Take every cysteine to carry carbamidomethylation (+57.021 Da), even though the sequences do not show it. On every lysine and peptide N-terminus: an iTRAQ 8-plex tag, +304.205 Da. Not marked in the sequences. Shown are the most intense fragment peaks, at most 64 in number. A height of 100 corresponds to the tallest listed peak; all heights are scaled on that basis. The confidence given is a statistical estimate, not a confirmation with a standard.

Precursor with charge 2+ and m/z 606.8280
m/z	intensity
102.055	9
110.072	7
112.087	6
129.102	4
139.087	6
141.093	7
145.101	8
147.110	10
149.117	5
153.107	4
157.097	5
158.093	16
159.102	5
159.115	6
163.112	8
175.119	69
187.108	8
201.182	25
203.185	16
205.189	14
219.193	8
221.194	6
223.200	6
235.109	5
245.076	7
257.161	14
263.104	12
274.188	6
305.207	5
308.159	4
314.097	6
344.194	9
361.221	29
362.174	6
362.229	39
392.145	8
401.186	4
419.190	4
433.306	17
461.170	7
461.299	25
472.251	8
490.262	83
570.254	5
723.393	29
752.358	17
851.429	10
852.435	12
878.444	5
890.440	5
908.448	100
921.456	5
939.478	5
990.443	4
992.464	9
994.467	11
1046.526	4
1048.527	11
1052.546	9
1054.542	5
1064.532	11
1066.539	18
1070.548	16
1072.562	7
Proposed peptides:
* GVFDESVR (firm)
Modified residues: only the fixed ones
Elemental formula: C46[13C]7H85N14[15N]O17
Theoretical neutral mass: 1211.6453 Da
Error: -3.2 ppm
Cleavages seen: 6 of 7
Neutral mass: 1211.641 Da
Identified fragments: 175.119 (y1 +R) | 274.188 (y2 +V) | 361.221 (y3 +S) | 490.262 (y4 +E) | 752.358 (y6 +FD) | 851.429 (y7 +V) | 362.229 (b1 +G) | 461.299 (b2 +V) | 723.393 (b4 +FD) | 852.435 (b5 +E) | 939.478 (b6 +S) | 158.093 (y1-NH3) | 257.161 (y2-NH3) | 344.194 (y3-NH3) | 472.251 (y4-H2O) | 921.456 (b6-H2O) | 433.306 (a2) | 187.108 (internal-SV) | 235.109 (internal-FD-CO) | 245.076 (internal-DE) | 263.104 (internal-FD) | 392.145 (internal-FDE) | 102.055 (Imm-E) | 112.087 (Imm-R-NH3)

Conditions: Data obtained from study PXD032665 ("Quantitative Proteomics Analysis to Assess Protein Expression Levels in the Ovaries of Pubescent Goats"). Species: Capra hircus. The sample: strain: Anhui white goat; material: ovary; itraq mix: prepubertal and pubertal ovaries. Cleaved with trypsin. MS used: Q Exactive HF.